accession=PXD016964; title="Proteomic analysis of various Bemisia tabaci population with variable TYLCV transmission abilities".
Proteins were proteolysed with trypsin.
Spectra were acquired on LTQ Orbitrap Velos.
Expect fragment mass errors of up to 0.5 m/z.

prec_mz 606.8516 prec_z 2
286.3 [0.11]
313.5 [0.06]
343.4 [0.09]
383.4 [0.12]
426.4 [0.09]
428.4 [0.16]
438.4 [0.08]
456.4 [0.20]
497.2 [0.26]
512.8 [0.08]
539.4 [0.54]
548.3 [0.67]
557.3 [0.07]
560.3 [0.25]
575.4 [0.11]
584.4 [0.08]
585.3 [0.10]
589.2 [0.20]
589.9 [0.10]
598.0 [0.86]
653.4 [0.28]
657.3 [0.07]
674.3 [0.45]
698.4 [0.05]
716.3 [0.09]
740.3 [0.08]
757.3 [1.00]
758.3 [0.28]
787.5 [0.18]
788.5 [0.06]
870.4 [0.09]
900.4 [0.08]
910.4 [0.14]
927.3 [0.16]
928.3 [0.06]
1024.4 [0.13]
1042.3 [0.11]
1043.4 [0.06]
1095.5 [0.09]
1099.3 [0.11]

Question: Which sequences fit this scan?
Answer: LAQLLNSGLNAV
Match probability: 0.99

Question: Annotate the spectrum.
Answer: prec-H2O²⁺ (598.0), b5 (539.4), y7 (674.3), b6 (653.4), y6 (560.3), y8 (787.5), b9 (910.4), b10 (1024.4), b4 (426.4), b11 (1095.5), y9 (900.4), b7 (740.3), y7-NH3 (657.3), y8 13C (788.5)

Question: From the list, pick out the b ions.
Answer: b4, b5, b6, b7, b9, b10 and b11.

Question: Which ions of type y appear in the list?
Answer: y6, y7, y8 and y9.

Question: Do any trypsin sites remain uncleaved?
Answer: There are none.